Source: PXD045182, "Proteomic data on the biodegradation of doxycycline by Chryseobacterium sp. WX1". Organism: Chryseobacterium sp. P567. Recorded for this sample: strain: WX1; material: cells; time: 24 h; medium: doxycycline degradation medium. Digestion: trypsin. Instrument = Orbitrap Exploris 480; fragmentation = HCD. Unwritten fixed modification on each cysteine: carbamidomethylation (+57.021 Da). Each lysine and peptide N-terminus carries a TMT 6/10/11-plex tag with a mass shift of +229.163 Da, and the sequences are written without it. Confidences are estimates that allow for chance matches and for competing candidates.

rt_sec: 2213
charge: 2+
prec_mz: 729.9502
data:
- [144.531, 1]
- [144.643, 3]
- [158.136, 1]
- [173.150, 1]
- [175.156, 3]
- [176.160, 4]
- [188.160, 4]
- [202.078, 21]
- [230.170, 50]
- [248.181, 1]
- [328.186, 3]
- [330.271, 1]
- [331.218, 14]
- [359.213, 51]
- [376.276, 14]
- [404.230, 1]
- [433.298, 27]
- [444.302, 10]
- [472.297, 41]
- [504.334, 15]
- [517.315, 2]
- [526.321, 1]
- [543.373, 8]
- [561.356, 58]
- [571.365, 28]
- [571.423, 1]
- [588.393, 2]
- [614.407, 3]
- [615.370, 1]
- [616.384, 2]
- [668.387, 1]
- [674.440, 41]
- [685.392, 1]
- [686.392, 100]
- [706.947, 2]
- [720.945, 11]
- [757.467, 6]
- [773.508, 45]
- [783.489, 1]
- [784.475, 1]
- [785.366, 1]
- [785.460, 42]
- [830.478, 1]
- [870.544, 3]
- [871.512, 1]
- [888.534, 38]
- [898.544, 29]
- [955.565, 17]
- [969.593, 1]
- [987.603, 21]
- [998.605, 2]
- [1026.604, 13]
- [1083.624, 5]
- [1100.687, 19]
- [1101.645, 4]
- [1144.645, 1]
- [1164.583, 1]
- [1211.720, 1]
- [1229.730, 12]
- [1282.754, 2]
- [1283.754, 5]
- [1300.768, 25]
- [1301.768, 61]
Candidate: ELVDVLGAGK, confident, 99%
Mods: only the fixed ones
Elemental formula: C60[13C]8H117N13[15N]2O19
Precursor mass error: -0.1 ppm
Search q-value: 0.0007
Precursor neutral mass: 1457.886 Da
Order not fixed by the main ion series: none
Assignments: 686.392 -> b4; 561.356 -> y4; 359.213 -> b1; 230.170 -> whole tag; 773.508 -> y6; 785.460 -> b5; 674.440 -> y5; 472.297 -> b2; 888.534 -> y7; 898.544 -> b6; 571.365 -> b3; 433.298 -> y2; 987.603 -> y8; 1100.687 -> y9; 955.565 -> b7; 504.334 -> y3; 331.218 -> a1; 376.276 -> y1; 1026.604 -> b8; 720.945 -> p-H2O²⁺; 444.302 -> a2; 543.373 -> a3; 757.467 -> a5; 1083.624 -> b9; 870.544 -> a6; 328.186 -> internal-LVD; 998.605 -> a8; 871.512 -> y7-NH3; 668.387 -> b4-H2O; 969.593 -> y8-H2O